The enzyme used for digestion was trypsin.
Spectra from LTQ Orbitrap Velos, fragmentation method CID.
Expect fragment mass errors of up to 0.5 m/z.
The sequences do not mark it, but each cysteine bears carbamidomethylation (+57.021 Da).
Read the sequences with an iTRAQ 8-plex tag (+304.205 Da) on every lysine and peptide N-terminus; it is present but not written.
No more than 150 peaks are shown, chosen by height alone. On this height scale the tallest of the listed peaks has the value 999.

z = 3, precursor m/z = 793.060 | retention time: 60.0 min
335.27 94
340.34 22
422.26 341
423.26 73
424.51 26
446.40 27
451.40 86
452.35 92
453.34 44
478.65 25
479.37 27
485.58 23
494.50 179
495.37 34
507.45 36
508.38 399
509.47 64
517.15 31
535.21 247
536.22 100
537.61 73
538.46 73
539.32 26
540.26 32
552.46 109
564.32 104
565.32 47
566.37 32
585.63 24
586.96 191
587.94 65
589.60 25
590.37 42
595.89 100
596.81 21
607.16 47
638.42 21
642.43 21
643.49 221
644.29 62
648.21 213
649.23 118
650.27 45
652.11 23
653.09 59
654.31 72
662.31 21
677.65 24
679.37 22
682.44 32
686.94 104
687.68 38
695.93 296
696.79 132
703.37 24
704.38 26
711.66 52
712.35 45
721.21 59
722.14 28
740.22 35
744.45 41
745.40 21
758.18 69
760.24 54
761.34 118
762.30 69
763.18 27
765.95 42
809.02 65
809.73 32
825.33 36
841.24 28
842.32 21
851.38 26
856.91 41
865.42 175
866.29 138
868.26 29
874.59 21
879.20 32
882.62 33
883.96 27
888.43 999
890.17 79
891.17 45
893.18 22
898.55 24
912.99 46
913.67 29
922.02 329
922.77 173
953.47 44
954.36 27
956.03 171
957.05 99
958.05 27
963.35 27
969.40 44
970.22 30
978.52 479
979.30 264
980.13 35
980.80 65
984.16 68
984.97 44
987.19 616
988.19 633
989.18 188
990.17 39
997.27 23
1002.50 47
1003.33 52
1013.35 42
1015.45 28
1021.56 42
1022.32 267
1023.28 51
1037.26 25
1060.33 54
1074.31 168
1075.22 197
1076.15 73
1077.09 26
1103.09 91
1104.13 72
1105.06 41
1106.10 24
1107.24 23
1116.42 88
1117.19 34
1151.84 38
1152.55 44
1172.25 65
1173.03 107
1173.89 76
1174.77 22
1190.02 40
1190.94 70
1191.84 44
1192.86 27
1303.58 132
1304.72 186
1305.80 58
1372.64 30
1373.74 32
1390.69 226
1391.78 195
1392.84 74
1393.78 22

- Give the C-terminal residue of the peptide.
  Arginine, i.e. R.

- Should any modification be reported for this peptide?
  Yes, the peptide bears oxidation on M1 and oxidation on M3.

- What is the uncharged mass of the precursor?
  The expression (m/z − 1.00728) × 3 evaluates to 2376.158 Da.

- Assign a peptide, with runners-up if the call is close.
  M[Oxidation]LM[Oxidation]EDFSLSPEIILSCR - 0.99

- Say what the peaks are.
  y2 at 335.27 | y3 at 422.26 | y3 isotope at 423.26 | b1 at 452.35 | y8²⁺ at 494.50 | y4 at 535.21 | y4 isotope at 536.22 | b7²⁺ at 595.89 | y5 at 648.21 | y5 isotope at 649.23 | b9-H2O²⁺ at 686.94 | b9²⁺ at 695.93 | b3 at 712.35 | y6 at 761.34 | y6 isotope at 762.30 | b4 at 841.24 | b12²⁺ at 865.42 | b13²⁺ at 922.02 | b14²⁺ at 978.52 | y8 at 987.19 | b15²⁺ at 1022.32 | y9 at 1074.31 | b8 at 1303.58 | b9 at 1390.69 | b9 isotope at 1391.78

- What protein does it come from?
  Golgi apparatus protein 1 (Glg1, Q62638, Rattus norvegicus), residues 421 to 437.

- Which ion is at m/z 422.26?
  That's y3 at m/z 422.26, in other words the last 3 residues (SCR), charge 1+.